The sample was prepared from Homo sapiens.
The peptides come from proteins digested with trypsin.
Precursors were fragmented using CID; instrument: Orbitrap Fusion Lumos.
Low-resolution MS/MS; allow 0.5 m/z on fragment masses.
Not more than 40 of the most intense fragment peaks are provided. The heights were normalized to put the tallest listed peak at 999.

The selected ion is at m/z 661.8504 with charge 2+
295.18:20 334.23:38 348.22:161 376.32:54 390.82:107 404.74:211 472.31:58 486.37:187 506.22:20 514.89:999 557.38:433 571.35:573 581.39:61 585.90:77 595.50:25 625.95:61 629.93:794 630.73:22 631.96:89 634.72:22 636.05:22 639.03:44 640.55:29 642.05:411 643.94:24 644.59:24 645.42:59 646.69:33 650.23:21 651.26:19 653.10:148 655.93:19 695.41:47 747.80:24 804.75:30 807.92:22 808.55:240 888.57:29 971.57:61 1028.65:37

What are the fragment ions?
{"514.89": "b7++", "571.35": "b8++", "808.55": "b5", "404.74": "b5++", "486.37": "b6++", "348.22": "b4++", "653.10": "prec-H2O++", "971.57": "b6", "581.39": "b3", "695.41": "b4", "334.23": "y3-H2O", "1028.65": "b7", "295.18": "y2"}

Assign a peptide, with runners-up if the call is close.
[+229.1629]-DVHNIYGLY, probability 0.99

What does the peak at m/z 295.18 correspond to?
Ion y2 is the peak at m/z 295.18: the last 2 residues (LY), charge 1+.

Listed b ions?
b3, b4, b5, b6, b7 and b8.

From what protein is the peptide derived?
Neutral alpha-glucosidase AB (GANAB, Q14697), residues 570 to 578.

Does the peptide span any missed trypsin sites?
Missed cleavages: none.